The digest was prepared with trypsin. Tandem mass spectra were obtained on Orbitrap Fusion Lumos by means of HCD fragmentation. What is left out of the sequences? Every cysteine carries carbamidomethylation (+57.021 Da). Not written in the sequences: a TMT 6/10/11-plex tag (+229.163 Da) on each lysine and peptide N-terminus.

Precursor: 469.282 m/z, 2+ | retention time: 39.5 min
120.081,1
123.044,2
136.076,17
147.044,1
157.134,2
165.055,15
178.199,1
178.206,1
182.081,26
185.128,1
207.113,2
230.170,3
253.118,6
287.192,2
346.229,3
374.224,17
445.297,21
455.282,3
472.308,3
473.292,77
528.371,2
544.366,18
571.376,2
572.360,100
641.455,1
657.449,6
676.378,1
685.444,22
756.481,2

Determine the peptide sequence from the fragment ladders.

Precursor record: m/z 469.282 | charge 2+ | neutral mass 936.549 Da.

b ions in order from the N-terminus, measured from a proton (1.007):
b1 287.192: +286.185 = G with the terminal +229.16
b2 374.224: +87.032 = S
b3 473.292: +99.068 = V
b4 572.360: +99.068 = V
b5 685.444: +113.084 = L/I
b6 756.481: +71.037 = A
Delta (MH+ - H2O - last b): 163.07 = Y

Sequence matched: GSVVLAY (theoretical mass 936.548 Da). The mass differences alone cannot distinguish L from I.

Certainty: almost certain
Annotation:
b4	572.360
b3	473.292
y1	182.081
b5	685.444
a3	445.297
a4	544.366
b2	374.224
imm. Y	136.076
y2	253.118
a5	657.449
a2	346.229
b3-H2O	455.282
whole tag	230.170
int(LA-CO)	157.134
b1	287.192
b6	756.481
int(LA)	185.128